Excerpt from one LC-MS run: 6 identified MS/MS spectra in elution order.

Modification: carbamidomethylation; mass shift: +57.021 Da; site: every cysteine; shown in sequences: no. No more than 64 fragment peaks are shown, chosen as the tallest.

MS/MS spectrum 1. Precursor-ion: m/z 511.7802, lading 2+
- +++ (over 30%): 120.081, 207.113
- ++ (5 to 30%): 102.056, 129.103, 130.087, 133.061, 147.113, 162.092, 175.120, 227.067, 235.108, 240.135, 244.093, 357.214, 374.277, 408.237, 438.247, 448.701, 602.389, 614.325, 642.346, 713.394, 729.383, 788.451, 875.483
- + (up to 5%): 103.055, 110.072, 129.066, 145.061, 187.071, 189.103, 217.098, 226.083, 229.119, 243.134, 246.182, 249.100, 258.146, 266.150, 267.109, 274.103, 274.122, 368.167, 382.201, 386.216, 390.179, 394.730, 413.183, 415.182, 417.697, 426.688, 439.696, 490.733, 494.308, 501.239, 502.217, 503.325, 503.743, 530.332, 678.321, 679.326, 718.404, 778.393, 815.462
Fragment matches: {"147.113": "y1+", "246.182": "y2+", "374.277": "y3+", "503.325": "y4+", "602.389": "y5+", "788.451": "y7+", "394.730": "y7++", "875.483": "y8+", "438.247": "y8++", "235.108": "b2+", "129.103": "y1-H2O+", "130.087": "y1-NH3+", "357.214": "y6-H2O++", "386.216": "y7-NH3++", "217.098": "b2-H2O+", "274.122": "b3-H2O+", "207.113": "a2+", "145.061": "SG internal", "187.071": "GE internal", "229.119": "EV internal", "240.135": "EK-H2O internal", "258.146": "EK internal", "274.103": "SGE internal", "415.182": "GEVE internal", "102.056": "E immonium", "120.081": "F immonium"}
Top hit: FSGEVEKVK
Conf.: very high

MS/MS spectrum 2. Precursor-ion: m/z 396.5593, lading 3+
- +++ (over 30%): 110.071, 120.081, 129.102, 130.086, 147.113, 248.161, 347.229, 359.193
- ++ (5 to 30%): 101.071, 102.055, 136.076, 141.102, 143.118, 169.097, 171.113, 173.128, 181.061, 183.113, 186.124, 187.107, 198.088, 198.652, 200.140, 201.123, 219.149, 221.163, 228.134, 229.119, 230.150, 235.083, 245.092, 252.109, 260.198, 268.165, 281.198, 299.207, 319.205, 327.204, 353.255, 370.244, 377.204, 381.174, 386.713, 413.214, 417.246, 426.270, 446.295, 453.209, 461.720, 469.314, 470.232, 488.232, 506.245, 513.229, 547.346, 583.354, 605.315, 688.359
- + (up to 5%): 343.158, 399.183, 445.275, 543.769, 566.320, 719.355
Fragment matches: {"147.113": "y1+", "248.161": "y2+", "377.204": "y3+", "506.245": "y4+", "605.315": "y5+", "719.355": "y6+", "200.140": "b2+", "299.207": "b3+", "370.244": "b4+", "469.314": "b5+", "583.354": "b6+", "129.102": "y1-H2O+", "130.086": "y1-NH3+", "230.150": "y2-H2O+", "359.193": "y3-H2O+", "488.232": "y4-H2O+", "183.113": "b2-NH3+", "281.198": "b3-H2O+", "141.102": "b3-H2O++", "102.055": "E immonium"}
Top hit: AKVAVNVEETK
Conf.: very high

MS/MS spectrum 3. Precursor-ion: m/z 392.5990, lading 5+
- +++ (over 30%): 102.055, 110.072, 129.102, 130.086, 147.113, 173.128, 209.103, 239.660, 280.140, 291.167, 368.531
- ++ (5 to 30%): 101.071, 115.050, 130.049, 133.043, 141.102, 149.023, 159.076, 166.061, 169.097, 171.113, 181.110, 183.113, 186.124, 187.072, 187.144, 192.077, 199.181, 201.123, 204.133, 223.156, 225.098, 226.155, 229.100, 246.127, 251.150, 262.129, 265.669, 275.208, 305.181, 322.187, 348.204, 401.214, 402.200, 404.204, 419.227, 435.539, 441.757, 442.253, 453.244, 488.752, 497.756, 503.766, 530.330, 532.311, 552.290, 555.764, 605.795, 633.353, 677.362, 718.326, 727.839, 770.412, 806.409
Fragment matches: {"147.113": "y1+", "204.133": "y2+", "291.167": "y3+", "419.227": "y4+", "532.311": "y5+", "633.353": "y6+", "770.412": "y7+", "497.756": "y9++", "605.795": "y11++", "404.204": "y11+++", "280.140": "b3+", "129.102": "y1-H2O+", "130.086": "y1-NH3+", "186.124": "y2-H2O+", "401.214": "y4-H2O+", "402.200": "y4-NH3+", "488.752": "y9-H2O++", "718.326": "y14-H2O++", "262.129": "b3-H2O+", "322.187": "AHL internal", "101.071": "Q immonium", "102.055": "E immonium", "110.072": "H immonium"}
Top hit: AAHLLGGETDHSHTLQSGK
Conf.: very high

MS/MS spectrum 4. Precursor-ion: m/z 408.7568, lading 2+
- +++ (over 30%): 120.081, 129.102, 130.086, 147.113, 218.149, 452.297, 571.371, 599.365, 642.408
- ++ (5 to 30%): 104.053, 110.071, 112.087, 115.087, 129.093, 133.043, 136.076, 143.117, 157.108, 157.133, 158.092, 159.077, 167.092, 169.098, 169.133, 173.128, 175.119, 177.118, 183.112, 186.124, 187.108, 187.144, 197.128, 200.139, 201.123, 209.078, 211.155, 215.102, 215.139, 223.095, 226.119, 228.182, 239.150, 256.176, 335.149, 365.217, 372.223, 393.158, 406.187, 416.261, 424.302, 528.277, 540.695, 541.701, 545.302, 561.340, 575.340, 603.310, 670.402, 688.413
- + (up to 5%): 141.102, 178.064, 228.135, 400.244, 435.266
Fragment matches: {"147.113": "y1+", "218.149": "y2+", "365.217": "y3+", "561.340": "y5+", "256.176": "b2+", "452.297": "b4+", "599.365": "b5+", "670.402": "b6+", "129.102": "y1-H2O+", "130.086": "y1-NH3+", "200.139": "y2-H2O+", "201.123": "y2-NH3+", "239.150": "b2-NH3+", "435.266": "b4-NH3+", "228.182": "a2+", "424.302": "a4+", "571.371": "a5+", "642.408": "a6+", "400.244": "p-NH3++", "169.133": "VP-CO internal", "197.128": "VP internal", "112.087": "R-NH3 immonium", "120.081": "F immonium"}
Top hit: RVPVFAK
Conf.: high

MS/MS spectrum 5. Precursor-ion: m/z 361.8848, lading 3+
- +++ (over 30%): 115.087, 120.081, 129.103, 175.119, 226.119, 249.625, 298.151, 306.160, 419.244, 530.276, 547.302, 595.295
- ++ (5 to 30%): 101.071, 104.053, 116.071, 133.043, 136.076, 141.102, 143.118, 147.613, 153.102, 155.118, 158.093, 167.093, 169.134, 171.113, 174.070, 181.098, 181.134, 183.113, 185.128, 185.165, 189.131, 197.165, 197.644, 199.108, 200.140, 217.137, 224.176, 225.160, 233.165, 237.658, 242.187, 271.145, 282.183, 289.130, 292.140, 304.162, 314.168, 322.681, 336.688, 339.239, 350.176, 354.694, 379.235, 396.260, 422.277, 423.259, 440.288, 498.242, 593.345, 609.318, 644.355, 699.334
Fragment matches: {"175.119": "y1+", "306.160": "y2+", "419.244": "y3+", "547.302": "y4+", "644.355": "y5+", "322.681": "y5++", "242.187": "b2+", "339.239": "b3+", "440.288": "b4+", "158.093": "y1-NH3+", "289.130": "y2-NH3+", "530.276": "y4-NH3+", "314.168": "y5-NH3++", "224.176": "b2-H2O+", "225.160": "b2-NH3+", "422.277": "b4-H2O+", "423.259": "b4-NH3+", "171.113": "PT-CO internal", "181.098": "PT-H2O internal", "199.108": "PT internal", "226.119": "PQ internal", "101.071": "Q immonium", "104.053": "M immonium"}
Top hit: KLPTPQLMR
Conf.: high

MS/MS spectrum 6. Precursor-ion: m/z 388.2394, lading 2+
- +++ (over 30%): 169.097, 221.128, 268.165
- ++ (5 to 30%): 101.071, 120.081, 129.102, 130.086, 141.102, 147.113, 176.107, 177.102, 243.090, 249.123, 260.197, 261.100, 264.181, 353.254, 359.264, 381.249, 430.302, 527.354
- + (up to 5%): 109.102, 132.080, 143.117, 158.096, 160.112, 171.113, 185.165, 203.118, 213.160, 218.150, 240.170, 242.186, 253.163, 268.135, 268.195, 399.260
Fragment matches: {"147.113": "y1+", "260.197": "y2+", "359.264": "y3+", "430.302": "y4+", "527.354": "y5+", "264.181": "y5++", "249.123": "b2+", "129.102": "y1-H2O+", "130.086": "y1-NH3+", "242.186": "y2-H2O+", "221.128": "a2+", "141.102": "PA-CO internal", "143.117": "AV-CO internal", "169.097": "PA internal", "171.113": "AV internal", "185.165": "VI-CO internal", "213.160": "VI internal", "268.165": "PAV internal", "381.249": "PAVI internal", "120.081": "F immonium"}
Top hit: TFPAVIK
Conf.: very high

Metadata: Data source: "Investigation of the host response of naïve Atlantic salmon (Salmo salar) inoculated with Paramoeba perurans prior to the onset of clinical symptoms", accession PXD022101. Sample species: Salmo salar. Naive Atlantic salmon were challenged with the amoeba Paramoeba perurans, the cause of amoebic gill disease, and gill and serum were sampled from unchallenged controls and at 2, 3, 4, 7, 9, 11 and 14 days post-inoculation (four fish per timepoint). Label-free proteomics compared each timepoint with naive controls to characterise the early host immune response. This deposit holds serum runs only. Experimental condition: material: blood serum. The digesting enzyme was trypsin. Mass spectrometer Q Exactive, fragmentation HCD.